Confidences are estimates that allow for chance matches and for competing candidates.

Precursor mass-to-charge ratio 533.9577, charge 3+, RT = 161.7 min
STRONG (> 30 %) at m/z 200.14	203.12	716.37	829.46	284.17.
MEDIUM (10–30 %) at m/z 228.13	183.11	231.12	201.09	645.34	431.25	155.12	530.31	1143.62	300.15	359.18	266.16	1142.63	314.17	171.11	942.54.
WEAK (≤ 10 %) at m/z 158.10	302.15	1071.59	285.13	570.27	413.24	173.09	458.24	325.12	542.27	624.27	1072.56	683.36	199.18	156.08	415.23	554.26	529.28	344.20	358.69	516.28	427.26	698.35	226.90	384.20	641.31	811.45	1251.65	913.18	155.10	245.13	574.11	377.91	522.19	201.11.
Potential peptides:
1. NLMVAEILADVFHK	near certain, 99%
Formula: C73H118N18O20S
Calculated monoisotopic mass: 1598.8490 Da
Error: +1.4 ppm
Intensity explained: 74%
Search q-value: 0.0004
Protein's organism: Cupriavidus metallidurans
Measured neutral mass: 1598.851 Da
Order not fixed by the main ion series: N1-L2, V11-F12, H13-K14
Peak annotations: 171.11 = internal-VA, 173.09 = internal-AE-CO, 200.14 = a2, 201.09 = internal-AE, 203.12 = internal-MV-CO, 228.13 = b2, 231.12 = internal-MV, 245.13 = internal-LM, 266.16 = y2-H2O, 284.17 = y2, 285.13 = internal-FH, 300.15 = internal-VAE, 302.15 = internal-MVA, 314.17 = y5-H2O++, 358.69 = y6++, 359.18 = b3, 384.20 = internal-VFH, 413.24 = internal-VAEI, 415.23 = y7++, 458.24 = b4, 529.28 = b5, 530.31 = y4, 645.34 = y5, 716.37 = y6, 811.45 = y7-H2O, 829.46 = y7, 942.54 = y8, 1071.59 = y9, 1142.63 = y10

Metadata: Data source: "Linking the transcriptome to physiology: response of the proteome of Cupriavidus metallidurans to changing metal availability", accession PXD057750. The biological source of the sample is Cupriavidus metallidurans CH34. The sample: medium: Tris-buffered mineral salt medium with sodium gluconate. The proteins underwent trypsin digestion. Fragment spectra were generated by HCD and measured on Orbitrap Exploris 480.